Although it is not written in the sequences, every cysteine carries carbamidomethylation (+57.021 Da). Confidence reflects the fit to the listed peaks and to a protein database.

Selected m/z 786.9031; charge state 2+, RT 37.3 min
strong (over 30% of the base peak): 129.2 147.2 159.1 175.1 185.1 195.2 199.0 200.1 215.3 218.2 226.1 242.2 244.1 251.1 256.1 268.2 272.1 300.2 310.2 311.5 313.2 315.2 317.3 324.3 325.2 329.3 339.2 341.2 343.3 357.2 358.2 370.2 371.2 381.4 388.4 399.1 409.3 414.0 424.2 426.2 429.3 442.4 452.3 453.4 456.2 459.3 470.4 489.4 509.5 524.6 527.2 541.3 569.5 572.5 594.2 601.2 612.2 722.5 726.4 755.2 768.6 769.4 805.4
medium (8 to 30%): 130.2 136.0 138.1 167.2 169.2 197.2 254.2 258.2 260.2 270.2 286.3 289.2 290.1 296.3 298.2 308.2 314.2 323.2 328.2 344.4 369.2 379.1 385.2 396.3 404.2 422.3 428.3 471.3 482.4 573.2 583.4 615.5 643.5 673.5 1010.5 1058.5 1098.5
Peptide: HGLTYATIDGSVNPK
Confidence: good, 90%
Modified residues: none; Mass error: -1.7 ppm; Matched intensity: 16%; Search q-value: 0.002; Protein match: Transcription termination factor 2 (TTF2, Q9UNY4); Location: 1032-1046; Species: Homo sapiens; Precursor neutral mass: 1571.792 Da
Peaks accounted for: 244.1 [y2], 129.2 [y1-H2O], 226.1 [y2-H2O], 195.2 [b2], 147.2 [y1], 601.2 [y6], 572.5 [b5], 409.3 [b4], 290.1 [b3-H2O], 1098.5 [b11-H2O], 167.2 [a2], 643.5 [b6], 136.0 [imm Y], 308.2 [b3]

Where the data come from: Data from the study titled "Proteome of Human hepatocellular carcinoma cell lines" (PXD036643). Species sampled: Homo sapiens. Conditions of this sample: run type: fraction series; strain: HCCLM3; material: cultured cells; health: hepatocellular carcinoma; medium: DMEM with 10% fetal bovine serum; extract: whole-cell lysate tryptic peptides, high-pH reversed-phase fractionated; fraction: 4. Digestion protease: trypsin. Mass spectrometer Q Exactive HF, fragmentation HCD. The fragment scans are low resolution (about ±0.5 m/z).